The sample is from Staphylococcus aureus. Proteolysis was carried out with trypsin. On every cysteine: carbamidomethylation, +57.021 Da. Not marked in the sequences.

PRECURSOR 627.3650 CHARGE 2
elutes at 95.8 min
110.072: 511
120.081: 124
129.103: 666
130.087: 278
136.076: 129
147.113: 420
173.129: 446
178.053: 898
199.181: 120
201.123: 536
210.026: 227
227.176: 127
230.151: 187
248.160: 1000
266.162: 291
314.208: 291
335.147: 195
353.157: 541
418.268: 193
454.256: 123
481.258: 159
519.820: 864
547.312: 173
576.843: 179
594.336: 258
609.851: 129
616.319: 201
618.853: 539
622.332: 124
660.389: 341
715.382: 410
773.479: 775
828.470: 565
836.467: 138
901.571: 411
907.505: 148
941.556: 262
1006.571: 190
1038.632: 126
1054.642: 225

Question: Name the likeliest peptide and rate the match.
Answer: {"TNHKLIEAVTK": "confident"}

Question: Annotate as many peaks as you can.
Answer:
mz,ion
147.113,y1
248.160,y2
418.268,y4
547.312,y5
660.389,y6
773.479,y7
901.571,y8
1038.632,y9
519.820,y9++
576.843,y10++
353.157,b3
481.258,b4
594.336,b5
836.467,b7
907.505,b8
454.256,b8++
1006.571,b9
129.103,y1-H2O
130.087,y1-NH3
230.151,y2-H2O
335.147,b3-H2O
618.853,prec-NH3++
173.129,internal VT-CO
199.181,internal LI-CO
201.123,internal VT
227.176,internal LI
266.162,internal HK
110.072,imm(H)